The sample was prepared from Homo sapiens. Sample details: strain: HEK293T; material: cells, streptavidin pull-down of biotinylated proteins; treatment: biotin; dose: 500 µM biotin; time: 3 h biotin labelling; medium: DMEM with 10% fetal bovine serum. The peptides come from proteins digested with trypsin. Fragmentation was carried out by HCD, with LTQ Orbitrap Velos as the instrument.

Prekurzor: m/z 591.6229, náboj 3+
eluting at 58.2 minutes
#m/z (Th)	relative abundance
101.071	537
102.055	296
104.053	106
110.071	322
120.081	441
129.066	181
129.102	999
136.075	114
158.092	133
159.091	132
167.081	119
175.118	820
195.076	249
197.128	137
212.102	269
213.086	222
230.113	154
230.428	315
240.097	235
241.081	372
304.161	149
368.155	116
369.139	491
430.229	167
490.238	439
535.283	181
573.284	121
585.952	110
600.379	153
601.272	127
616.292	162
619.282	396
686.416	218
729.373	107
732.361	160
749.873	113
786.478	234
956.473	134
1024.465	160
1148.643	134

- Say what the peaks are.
  101.071 a1, 102.055 imm. E, 158.092 y1-NH3, 159.091 imm. W, 175.118 y1, 230.113 a2, 240.097 b2-H2O, 241.081 b2-NH3, 304.161 y2, 368.155 b3-H2O, 369.139 b3-NH3, 490.238 y3, 573.284 y8²⁺, 585.952 parent-NH3³⁺, 601.272 y4-H2O, 619.282 y4, 732.361 y5, 749.873 y11-NH3²⁺, 1024.465 b8-NH3

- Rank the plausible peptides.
  QEQLEREQLEWER - almost certain

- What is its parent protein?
  Protein enabled homolog (ENAH, Q8N8S7), residues 248 to 260.

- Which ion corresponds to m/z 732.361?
  m/z 732.361, ion y5, the last 5 residues (LEWER), charge 1+.

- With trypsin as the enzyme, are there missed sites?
  Missed cleavage count: 1; located after R6.